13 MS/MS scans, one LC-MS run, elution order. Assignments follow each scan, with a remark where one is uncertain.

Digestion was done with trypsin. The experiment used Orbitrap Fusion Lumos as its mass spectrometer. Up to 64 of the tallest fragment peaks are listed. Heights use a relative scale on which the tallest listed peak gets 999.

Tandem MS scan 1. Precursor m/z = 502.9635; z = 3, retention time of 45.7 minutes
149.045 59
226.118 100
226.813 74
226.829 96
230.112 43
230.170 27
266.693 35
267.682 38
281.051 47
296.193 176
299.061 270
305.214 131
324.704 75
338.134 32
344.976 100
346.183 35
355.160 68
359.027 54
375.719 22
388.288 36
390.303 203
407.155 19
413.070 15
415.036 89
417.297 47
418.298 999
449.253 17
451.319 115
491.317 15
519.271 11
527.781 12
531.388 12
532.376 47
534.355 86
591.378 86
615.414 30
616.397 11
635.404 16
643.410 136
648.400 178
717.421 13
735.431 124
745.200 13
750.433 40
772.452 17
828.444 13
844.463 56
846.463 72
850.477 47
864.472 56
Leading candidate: (+304.21)-IPQESGGT(-18.01)K(+304.21)
Estimated confidence: 90%
Precursor mass error: -0.8 ppm
Stretches of unproven order: P2-Q3
Peaks accounted for: 226.12 [int(PQ)] | 267.68 [y2++] | 296.19 [y3++] | 305.21 [intact tag] | 324.70 [y4++] | 355.16 [int(PQE)] | 390.30 [a1] | 418.30 [b1] | 451.32 [y1] | 534.36 [y2] | 591.38 [y3] | 615.41 [a3] | 643.41 [b3] | 648.40 [y4] | 717.42 [y5-H2O] | 735.43 [y5] | 772.45 [b4] | 846.46 [y6-H2O] | 864.47 [y6]

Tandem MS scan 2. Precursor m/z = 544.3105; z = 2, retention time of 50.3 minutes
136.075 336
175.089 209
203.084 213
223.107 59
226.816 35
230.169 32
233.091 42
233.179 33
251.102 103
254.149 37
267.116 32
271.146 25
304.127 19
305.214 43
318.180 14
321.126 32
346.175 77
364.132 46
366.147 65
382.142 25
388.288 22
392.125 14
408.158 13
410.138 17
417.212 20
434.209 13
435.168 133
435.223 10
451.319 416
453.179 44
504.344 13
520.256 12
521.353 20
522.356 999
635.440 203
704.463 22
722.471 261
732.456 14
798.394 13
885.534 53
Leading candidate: AMYSIAK(+304.21)
Estimated confidence: 98%
Precursor mass error: -0.3 ppm
Stretches of unproven order: A1-M2
Peaks accounted for: 136.08 [immonium Y] | 175.09 [a2] | 203.08 [b2] | 223.11 [int(YS-CO)] | 233.09 [int(YS-H2O)] | 251.10 [int(YS)] | 305.21 [intact tag] | 364.13 [int(MYS-H2O)] | 366.15 [b3] | 382.14 [int(MYS)] | 435.17 [b4-H2O] | 435.22 [int(YSIA)] | 451.32 [y1] | 453.18 [b4] | 504.34 [y2-H2O] | 522.36 [y2] | 635.44 [y3] | 704.46 [y4-H2O] | 722.47 [y4] | 885.53 [y5]

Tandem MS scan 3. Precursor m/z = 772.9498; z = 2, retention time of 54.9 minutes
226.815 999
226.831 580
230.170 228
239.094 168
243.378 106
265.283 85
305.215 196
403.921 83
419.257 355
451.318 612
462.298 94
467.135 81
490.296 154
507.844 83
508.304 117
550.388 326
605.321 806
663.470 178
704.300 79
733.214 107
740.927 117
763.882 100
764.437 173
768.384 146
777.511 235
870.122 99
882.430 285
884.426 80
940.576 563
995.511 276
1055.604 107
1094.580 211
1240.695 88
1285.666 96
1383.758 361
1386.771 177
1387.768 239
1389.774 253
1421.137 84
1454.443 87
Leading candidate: (+304.21)-NAN(+0.98)YNIVK(+304.21)
Estimated confidence: 99%
Precursor mass error: -0.3 ppm
From protein: Peptide methionine sulfoxide reductase MsrA (msrA, Q6MP12)
Stretches of unproven order: none
Peaks accounted for: 305.22 [intact tag] | 419.26 [b1] | 451.32 [y1] | 462.30 [a2] | 490.30 [b2] | 550.39 [y2] | 605.32 [b3] | 663.47 [y3] | 764.44 [parent-NH3++] | 768.38 [b4] | 777.51 [y4] | 882.43 [b5] | 940.58 [y5] | 995.51 [b6] | 1055.60 [y6] | 1094.58 [b7]

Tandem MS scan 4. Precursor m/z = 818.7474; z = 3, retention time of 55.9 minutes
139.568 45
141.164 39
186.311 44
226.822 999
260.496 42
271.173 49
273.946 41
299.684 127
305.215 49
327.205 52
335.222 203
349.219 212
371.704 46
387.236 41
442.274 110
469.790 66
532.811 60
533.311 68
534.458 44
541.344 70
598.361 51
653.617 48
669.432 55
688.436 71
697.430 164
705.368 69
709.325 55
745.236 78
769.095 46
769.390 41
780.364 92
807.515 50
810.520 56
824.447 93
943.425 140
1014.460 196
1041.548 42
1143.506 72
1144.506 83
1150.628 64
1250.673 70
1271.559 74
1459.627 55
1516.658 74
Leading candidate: (+304.21)-HVGVLQGSTQEAYANETW(+3.99)R
Estimated confidence: 85%
Precursor mass error: -2.3 ppm
Stretches of unproven order: S8-T9, N15-R19
Peaks accounted for: 271.17 [b2++] | 299.68 [b3++] | 305.22 [intact tag] | 349.22 [b4++] | 442.27 [b1] | 469.79 [b6++] | 532.81 [b8-H2O++] | 533.31 [b8-H2O++ isotope] | 541.34 [b2] | 598.36 [b3] | 669.43 [a4] | 697.43 [b4] | 709.33 [y5] | 780.36 [y6] | 810.52 [b5] | 943.43 [y7] | 1014.46 [y8] | 1143.51 [y9] | 1144.51 [y9 isotope] | 1271.56 [y10] | 1459.63 [y12] | 1516.66 [y13]

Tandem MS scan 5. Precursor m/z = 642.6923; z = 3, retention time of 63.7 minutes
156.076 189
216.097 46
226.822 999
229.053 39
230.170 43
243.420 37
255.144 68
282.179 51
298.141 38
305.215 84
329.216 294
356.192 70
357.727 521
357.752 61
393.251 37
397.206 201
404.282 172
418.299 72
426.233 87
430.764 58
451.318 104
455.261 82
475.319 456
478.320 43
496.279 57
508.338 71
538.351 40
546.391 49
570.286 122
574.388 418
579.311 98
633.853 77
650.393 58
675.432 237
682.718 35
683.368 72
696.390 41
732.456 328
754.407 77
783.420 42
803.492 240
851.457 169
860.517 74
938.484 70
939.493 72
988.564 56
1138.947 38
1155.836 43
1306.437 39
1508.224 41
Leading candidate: (+304.21)-VAVTGAGQSPALDVTVH
Estimated confidence: 99%
Precursor mass error: +0.4 ppm
Peptide ends: one end was not made by the enzyme
Stretches of unproven order: none
Peaks accounted for: 156.08 [y1] | 216.10 [int(QS)] | 255.14 [y2] | 282.18 [int(PAL)] | 305.22 [intact tag] | 356.19 [y3] | 397.21 [int(PALD)] | 404.28 [b1] | 426.23 [y8++] | 455.26 [y4] | 475.32 [b2] | 496.28 [int(PALDV)] | 546.39 [a3] | 570.29 [y5] | 574.39 [b3] | 675.43 [b4] | 683.37 [y6] | 732.46 [b5] | 754.41 [y7] | 803.49 [b6] | 851.46 [y8] | 860.52 [b7] | 938.48 [y9] | 939.49 [y9 isotope] | 988.56 [b8]

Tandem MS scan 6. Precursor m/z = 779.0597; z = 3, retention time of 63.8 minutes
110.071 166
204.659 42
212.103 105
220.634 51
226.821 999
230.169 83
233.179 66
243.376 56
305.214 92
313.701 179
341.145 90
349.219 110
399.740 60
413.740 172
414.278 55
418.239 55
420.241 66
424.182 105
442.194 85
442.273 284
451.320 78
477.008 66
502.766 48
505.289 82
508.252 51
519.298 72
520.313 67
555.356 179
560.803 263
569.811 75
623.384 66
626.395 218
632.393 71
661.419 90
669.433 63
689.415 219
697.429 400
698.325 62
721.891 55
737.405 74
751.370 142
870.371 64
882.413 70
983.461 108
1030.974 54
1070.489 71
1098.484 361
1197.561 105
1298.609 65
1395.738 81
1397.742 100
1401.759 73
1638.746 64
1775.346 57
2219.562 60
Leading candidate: (+304.21)-HIAAPNETVS(+27.99)TMGFEAATR
Estimated confidence: 85%
Precursor mass error: -1.1 ppm
Stretches of unproven order: P5-E7, G13-E15, A16-R19
Peaks accounted for: 110.07 [immonium H] | 212.10 [int(PN)] | 305.21 [intact tag] | 313.70 [b3++] | 341.15 [int(PNE)] | 349.22 [b4++] | 414.28 [a1] | 418.24 [y4] | 442.19 [int(PNET)] | 442.27 [b1] | 555.36 [b2] | 560.80 [b8-H2O++] | 569.81 [b8++] | 626.40 [b3] | 669.43 [a4] | 697.43 [b4] | 751.37 [y7] | 882.41 [y8] | 983.46 [y9] | 1098.48 [y10] | 1197.56 [y11] | 1298.61 [y12] | 1638.75 [y15]

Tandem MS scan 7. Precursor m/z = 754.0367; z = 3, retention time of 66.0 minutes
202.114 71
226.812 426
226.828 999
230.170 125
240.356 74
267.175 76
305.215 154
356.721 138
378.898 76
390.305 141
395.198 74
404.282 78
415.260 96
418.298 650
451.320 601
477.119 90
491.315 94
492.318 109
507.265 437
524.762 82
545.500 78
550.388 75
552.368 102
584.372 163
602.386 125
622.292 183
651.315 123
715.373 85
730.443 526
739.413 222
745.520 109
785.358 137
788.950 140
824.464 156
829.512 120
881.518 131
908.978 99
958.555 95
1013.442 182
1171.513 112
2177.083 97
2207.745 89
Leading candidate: (+304.21)-LPSQVEMSANNYN(+0.98)NFAR
Estimated confidence: 98%
Precursor mass error: -1.4 ppm
From protein: Uncharacterized protein (Bd3774, Q6MGZ1)
Stretches of unproven order: P2-S3, S8-A9, N14-R17
Peaks accounted for: 305.22 [intact tag] | 390.31 [a1] | 418.30 [b1] | 507.27 [y4] | 584.37 [b3-H2O] | 602.39 [b3] | 622.29 [y5] | 730.44 [b4] | 785.36 [y6] | 829.51 [b5] | 958.56 [b6] | 1013.44 [y8] | 1171.51 [y10]

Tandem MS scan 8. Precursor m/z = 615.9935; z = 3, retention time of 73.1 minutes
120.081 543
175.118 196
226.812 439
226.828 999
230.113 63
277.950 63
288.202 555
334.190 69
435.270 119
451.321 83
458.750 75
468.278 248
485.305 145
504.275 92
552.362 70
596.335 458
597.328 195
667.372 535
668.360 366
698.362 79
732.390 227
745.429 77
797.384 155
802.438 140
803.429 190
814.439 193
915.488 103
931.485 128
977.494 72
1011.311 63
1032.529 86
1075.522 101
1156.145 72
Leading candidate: (+304.21)-YQAFTQADLTN(+0.98)LR
Estimated confidence: 99%
Precursor mass error: -0.4 ppm
Stretches of unproven order: D8-L9, T10-N11
Peaks accounted for: 120.08 [immonium F] | 175.12 [y1] | 230.11 [int(TQ)] | 288.20 [y2] | 468.28 [b1] | 504.28 [y4] | 596.34 [b2] | 667.37 [b3] | 732.39 [y6] | 803.43 [y7] | 814.44 [b4] | 915.49 [b5] | 931.49 [y8] | 1032.53 [y9]

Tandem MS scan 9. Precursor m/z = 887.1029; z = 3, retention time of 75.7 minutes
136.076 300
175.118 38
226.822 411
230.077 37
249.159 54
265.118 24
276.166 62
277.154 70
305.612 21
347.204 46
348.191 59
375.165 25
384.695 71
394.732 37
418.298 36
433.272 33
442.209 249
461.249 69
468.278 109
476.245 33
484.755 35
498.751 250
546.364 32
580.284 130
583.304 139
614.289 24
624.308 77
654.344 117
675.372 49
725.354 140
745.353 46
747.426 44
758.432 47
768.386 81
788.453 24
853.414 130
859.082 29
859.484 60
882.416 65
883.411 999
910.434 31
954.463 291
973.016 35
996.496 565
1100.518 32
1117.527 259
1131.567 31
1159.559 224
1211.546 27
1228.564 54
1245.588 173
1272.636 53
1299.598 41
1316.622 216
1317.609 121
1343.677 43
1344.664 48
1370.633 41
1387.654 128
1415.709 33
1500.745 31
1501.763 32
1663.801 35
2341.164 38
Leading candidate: (+304.21)-YDANN(+0.98)IYLAAQYTQTYNATR
Estimated confidence: 99%
Precursor mass error: -0.7 ppm
Stretches of unproven order: none
Peaks accounted for: 136.08 [immonium Y] | 175.12 [y1] | 230.08 [int(NN(+0.98))] | 249.16 [int(IY-CO)] | 265.12 [int(YT)] | 276.17 [y2] | 277.15 [int(IY)] | 347.20 [y3] | 348.19 [int(YLA)] | 461.25 [y4] | 468.28 [b1] | 583.30 [b2] | 614.29 [y10-H2O++] | 624.31 [y5] | 654.34 [b3] | 725.35 [y6] | 768.39 [b4] | 853.41 [y7] | 883.41 [b5] | 954.46 [y8] | 996.50 [b6] | 1117.53 [y9] | 1131.57 [a7] | 1159.56 [b7] | 1228.56 [y10-NH3] | 1245.59 [y10] | 1272.64 [b8] | 1299.60 [y11-NH3] | 1316.62 [y11] | 1343.68 [b9] | 1370.63 [y12-NH3] | 1387.65 [y12] | 1500.75 [y13] | 1663.80 [y14]

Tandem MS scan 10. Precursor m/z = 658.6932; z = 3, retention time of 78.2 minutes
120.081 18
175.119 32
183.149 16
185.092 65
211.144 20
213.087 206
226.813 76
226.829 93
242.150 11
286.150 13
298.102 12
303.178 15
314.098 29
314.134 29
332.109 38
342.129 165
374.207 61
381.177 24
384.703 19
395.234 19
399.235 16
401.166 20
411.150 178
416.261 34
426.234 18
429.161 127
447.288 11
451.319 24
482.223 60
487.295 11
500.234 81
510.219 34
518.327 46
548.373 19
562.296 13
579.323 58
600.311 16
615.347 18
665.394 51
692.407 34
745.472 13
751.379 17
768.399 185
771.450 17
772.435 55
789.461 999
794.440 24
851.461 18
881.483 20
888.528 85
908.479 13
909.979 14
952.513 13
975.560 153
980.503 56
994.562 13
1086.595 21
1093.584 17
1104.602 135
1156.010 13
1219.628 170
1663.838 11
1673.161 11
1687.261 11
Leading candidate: (+304.21)-AAAFEGELIPASQID(-18.01)R
Estimated confidence: 20%
Competing matches: (+304.21)-AAAFEGELIPAS(-18.01)QIDR, 15%
Peaks accounted for (first sequence): 120.08 [immonium F] | 175.12 [y1] | 384.70 [y7++] | 447.29 [b2] | 518.33 [b3] | 600.31 [y5] | 665.39 [b4] | 751.38 [y7-NH3] | 768.40 [y7] | 794.44 [b5] | 851.46 [b6] | 881.48 [y8] | 980.50 [b7] | 994.56 [y9] | 1093.58 [b8]

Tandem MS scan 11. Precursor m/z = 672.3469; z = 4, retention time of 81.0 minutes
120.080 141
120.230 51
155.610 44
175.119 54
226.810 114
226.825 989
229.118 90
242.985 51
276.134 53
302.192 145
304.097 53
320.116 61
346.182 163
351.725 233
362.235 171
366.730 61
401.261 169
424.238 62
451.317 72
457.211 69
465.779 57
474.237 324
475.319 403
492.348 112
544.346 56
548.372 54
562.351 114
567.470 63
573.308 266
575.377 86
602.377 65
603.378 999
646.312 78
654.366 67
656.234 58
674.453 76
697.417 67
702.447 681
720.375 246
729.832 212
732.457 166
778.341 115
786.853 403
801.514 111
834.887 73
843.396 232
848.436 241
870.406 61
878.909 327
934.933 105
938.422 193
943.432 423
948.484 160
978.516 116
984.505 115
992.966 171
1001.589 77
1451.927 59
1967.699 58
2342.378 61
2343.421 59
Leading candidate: (+304.21)-GIQVVEAINGATTEEGAFVQGNR + a sodium ion in place of a proton (+21.982 Da) (site open)
Estimated confidence: 90%
Peaks accounted for: 120.08 [immonium F] | 175.12 [y1] | 229.12 [int(VE)] | 276.13 [int(GAF)] | 346.18 [y3] | 362.24 [b1] | 457.21 [y4-NH3] | 474.24 [y4] | 475.32 [b2] | 573.31 [y5] | 575.38 [a3] | 603.38 [b3] | 674.45 [a4] | 702.45 [b4] | 720.38 [y6] | 729.83 [y14++] | 778.34 [y15-NH3++] | 786.85 [y15++] | 801.51 [b5] | 834.89 [y16-NH3++] | 843.40 [y16++] | 848.44 [y8] | 870.41 [y17-NH3++] | 878.91 [y17++] | 943.43 [y18++] | 992.97 [y19++] | 1001.59 [b7]

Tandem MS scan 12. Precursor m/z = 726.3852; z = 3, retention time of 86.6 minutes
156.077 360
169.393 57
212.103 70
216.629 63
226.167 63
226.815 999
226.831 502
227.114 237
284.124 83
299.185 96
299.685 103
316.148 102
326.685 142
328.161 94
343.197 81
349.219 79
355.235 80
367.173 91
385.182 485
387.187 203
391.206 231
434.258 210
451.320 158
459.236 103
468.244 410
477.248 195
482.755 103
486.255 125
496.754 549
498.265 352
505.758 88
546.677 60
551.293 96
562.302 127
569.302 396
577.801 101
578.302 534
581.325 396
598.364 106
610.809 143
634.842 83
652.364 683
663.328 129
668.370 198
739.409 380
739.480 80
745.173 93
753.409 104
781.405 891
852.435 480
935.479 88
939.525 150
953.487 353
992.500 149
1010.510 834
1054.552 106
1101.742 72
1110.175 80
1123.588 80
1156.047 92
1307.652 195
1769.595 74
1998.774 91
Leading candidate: (+304.21)-EFAEATGIDSLAVAIGTAH
Estimated confidence: 99%
Precursor mass error: +0.1 ppm
Peptide ends: one end was not made by the enzyme
Stretches of unproven order: S10-L11
Peaks accounted for: 156.08 [y1] | 227.11 [y2] | 316.15 [int(IDS)] | 328.16 [y3] | 343.20 [int(ATGI)] | 355.24 [int(LAVA)] | 367.17 [y4-H2O] | 385.18 [y4] | 387.19 [int(TGID)] | 434.26 [b1] | 498.27 [y5] | 551.29 [y6-H2O] | 569.30 [y6] | 581.33 [b2] | 652.36 [b3] | 668.37 [y7] | 739.41 [y8] | 753.41 [a4] | 781.41 [b4] | 852.44 [b5] | 935.48 [b6-H2O] | 939.53 [y10] | 953.49 [b6] | 992.50 [b7-H2O] | 1010.51 [b7] | 1054.55 [y11] | 1123.59 [b8] | 1307.65 [b10-H2O]

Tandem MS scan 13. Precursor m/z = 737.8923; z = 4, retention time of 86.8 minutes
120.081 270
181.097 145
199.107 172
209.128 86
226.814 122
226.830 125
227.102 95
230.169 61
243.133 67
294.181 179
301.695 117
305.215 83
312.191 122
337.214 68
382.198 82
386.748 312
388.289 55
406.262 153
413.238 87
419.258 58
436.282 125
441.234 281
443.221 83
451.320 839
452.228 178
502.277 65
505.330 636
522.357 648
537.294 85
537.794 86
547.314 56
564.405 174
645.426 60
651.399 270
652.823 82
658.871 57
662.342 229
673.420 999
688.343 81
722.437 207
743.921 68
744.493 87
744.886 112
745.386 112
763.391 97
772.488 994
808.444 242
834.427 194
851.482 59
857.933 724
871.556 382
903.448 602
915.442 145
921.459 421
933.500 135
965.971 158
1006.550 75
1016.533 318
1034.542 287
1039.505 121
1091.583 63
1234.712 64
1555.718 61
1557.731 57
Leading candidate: (+304.21)-TVPAVVFTDPEIAAAGMTEAEAK(+304.21) with a sodium ion in place of a proton (+21.982 Da) (unlocalised)
Estimated confidence: 90%
From protein: Dihydrolipoyl dehydrogenase (pdhD, Q6MPR7)
Peaks accounted for: 120.08 [immonium F] | 199.11 [int(PE-CO)] | 227.10 [int(PE)] | 243.13 [int(EI)] | 305.22 [intact tag] | 406.26 [b1] | 451.32 [y1] | 505.33 [b2] | 522.36 [y2] | 645.43 [a4] | 651.40 [y3] | 652.82 [y10++] | 673.42 [b4] | 688.34 [y11++] | 722.44 [y4] | 744.49 [a5] | 744.89 [y12++] | 745.39 [y12++ isotope] | 772.49 [b5] | 857.93 [y14++] | 871.56 [b6] | 915.44 [y15++] | 965.97 [y16++] | 1039.51 [y17++]